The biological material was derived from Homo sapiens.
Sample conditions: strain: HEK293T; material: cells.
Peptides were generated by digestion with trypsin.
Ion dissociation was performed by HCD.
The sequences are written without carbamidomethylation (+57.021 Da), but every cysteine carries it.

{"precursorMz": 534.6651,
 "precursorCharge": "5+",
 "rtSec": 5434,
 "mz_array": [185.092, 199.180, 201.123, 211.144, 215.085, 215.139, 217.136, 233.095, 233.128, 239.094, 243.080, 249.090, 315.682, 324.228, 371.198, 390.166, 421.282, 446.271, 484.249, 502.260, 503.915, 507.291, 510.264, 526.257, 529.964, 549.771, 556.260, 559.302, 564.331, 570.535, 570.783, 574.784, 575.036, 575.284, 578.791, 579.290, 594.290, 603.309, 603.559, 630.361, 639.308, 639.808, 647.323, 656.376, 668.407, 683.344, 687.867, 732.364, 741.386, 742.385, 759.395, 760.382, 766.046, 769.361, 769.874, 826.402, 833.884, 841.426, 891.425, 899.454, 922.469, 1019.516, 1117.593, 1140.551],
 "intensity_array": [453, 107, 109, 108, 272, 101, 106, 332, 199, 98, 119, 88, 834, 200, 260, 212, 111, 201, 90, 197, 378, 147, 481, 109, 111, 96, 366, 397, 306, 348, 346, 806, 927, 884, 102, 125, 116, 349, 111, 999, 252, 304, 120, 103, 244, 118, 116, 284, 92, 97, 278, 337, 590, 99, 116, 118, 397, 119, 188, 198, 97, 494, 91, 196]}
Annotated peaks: y(4) (446.27), y(6) +PS (630.36), y(6)^2 (315.68), y(7) +E (759.40), y(8) +Y (922.47), y(9) +P (1019.52), y(9)^2 (510.26), y(10)^2 +H (578.79), y(11)^2 +H (647.32), y(15)^2 (899.45), y(17)^3 +LH (683.34), y(18)^3 +M[Oxidation] (732.36), y(19)^3 +T (766.05), y(7)-18 (741.39), y(7)-17 (742.39), y(7)-18^2 (371.20), b(2)-18 (243.08), a(2) (233.10), internal-PYE (390.17), internal-PSGNK (484.25), y(10)^2 M+1 (579.29)
First choice: EMITM[Oxidation]LHYDLLHHPYEPSGNKK
Estimated probability: 0.80
Next best: EM[Oxidation]ITMLHYDLLHHPYEPSGNKK, 0.20
The peaks do not settle the modification site.
Precursor neutral mass: 2668.289 Da